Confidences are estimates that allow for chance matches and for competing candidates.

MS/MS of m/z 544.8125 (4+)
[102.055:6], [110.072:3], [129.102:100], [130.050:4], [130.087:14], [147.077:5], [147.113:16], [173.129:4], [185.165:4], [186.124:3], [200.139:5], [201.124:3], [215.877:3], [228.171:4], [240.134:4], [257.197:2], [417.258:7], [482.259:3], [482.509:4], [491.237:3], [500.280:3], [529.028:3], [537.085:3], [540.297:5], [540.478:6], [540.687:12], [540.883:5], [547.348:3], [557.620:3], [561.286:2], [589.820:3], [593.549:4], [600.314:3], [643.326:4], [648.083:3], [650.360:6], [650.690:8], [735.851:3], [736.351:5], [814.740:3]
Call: VKKEGGKATVETDTGKTVTVK
Probability correct: 0.90
Elemental formula: C93H166N26O33
Monoisotopic mass: 2175.2111 Da
Error: +4.5 ppm
Share of listed intensity explained: 60%
Bond coverage: 6 of 20
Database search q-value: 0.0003
Precursor neutral mass: 2175.221 Da
Residues the ladder does not order: V1-K2, K3-V10, E11-D13, G15-K16, T17-V20
Marked peaks:
[102.055:6] = imm E, [110.072:3] = unknown, [129.102:100] = y1-H2O, [130.050:4] = unknown, [130.087:14] = y1-NH3, [147.077:5] = unknown, [147.113:16] = y1, [173.129:4] = unknown, [185.165:4] = unknown, [186.124:3] = unknown, [200.139:5] = unknown, [201.124:3] = unknown, [215.877:3] = unknown, [228.171:4] = b2, [240.134:4] = unknown, [257.197:2] = unknown, [417.258:7] = y8++, [482.259:3] = b14+++, [482.509:4] = unknown, [491.237:3] = unknown, [500.280:3] = unknown, [529.028:3] = unknown, [537.085:3] = unknown, [540.297:5] = unknown, [540.478:6] = unknown, [540.687:12] = unknown, [540.883:5] = unknown, [547.348:3] = y5, [557.620:3] = unknown, [561.286:2] = unknown, [589.820:3] = y11++, [593.549:4] = unknown, [600.314:3] = unknown, [643.326:4] = unknown, [648.083:3] = unknown, [650.360:6] = y19+++, [650.690:8] = y19+++ isotope, [735.851:3] = unknown, [736.351:5] = unknown, [814.740:3] = unknown

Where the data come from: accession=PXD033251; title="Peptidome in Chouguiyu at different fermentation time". Species sampled: Siniperca chuatsi. The sample: material: fermented fish (Chouguiyu); treatment: spontaneous fermentation; time: 8 days fermentation; extract: peptide extract (0.01 M HCl, ethanol deproteinised). There was no protease digestion in this experiment. Measured on Q Exactive HF (HCD).